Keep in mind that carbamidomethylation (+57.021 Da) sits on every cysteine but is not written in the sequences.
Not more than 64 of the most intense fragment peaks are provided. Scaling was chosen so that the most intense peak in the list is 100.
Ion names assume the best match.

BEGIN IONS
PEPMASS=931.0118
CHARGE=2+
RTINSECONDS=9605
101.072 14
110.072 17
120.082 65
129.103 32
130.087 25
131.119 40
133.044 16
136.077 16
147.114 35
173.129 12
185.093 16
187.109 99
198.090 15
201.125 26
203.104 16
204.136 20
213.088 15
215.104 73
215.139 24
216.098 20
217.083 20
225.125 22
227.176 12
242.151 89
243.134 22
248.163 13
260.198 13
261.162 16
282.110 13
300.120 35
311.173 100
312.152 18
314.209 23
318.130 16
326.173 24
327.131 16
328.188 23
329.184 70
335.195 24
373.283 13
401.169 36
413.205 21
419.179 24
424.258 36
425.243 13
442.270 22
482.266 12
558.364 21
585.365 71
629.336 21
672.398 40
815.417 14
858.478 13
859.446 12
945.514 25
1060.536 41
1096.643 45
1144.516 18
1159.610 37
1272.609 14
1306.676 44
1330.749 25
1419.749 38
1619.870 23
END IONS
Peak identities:
y1+ +K: 147.114
y2+ +L: 260.198
y3+ +L: 373.283
y5+ +PD: 585.365
y6+ +S: 672.398
y7+ +W: 858.478
y8+ +S: 945.514
y9+ +D: 1060.536
y10+ +V: 1159.610
y11+ +F: 1306.676
y12+ +L: 1419.749
y14+ +SI: 1619.870
b2+ +IQ: 242.151
b3+ +S: 329.184
b4+ +I: 442.270
y1-H2O+: 129.103
y1-NH3+: 130.087
b2-NH3+: 225.125
b3-H2O+: 311.173
b4-H2O+: 424.258
b4-NH3+: 425.243
internal SI-CO: 173.129
internal SP: 185.093
internal VD-CO: 187.109
internal QS-H2O: 198.090
internal SI: 201.125
internal PD: 213.088
internal VD: 215.104
internal QS: 216.098
internal IL: 227.176
internal LF: 261.162
internal SPD-H2O: 282.110
internal SPD: 300.120
internal SIL: 314.209
internal PDL: 326.173
internal SPDL: 413.205
imm Q: 101.072
imm F: 120.082
Putative peptide: IQSILFVDSWSPDLLK - very strong, 99%
Mods: none; Molecular formula: C88H137N19O25; Calculated mass: 1860.0033 Da; Precursor error: +3.1 ppm; Share of listed intensity explained: 71%; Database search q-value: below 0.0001; Source protein: AB hydrolase-1 domain-containing protein (CAALFM_C600250WA, A0A1D8PPA2); Species: Candida albicans; Measured neutral mass: 1860.009 Da
Further peaks fit a co-eluting peptide: TTDTISFPNDIVGALIGK (2+), giving b2+ 203.104, y2+ 204.136, b3+ 318.130, b4+ 419.179, y6+ 558.364, y11+ 1096.643, y13+ 1330.749

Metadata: The sample was taken from Candida albicans. Experimental condition: material: isolated mitochondria; extract: FASP trypsin digest. Protease for the digest: trypsin. Run on LTQ Orbitrap Elite, fragmented with HCD.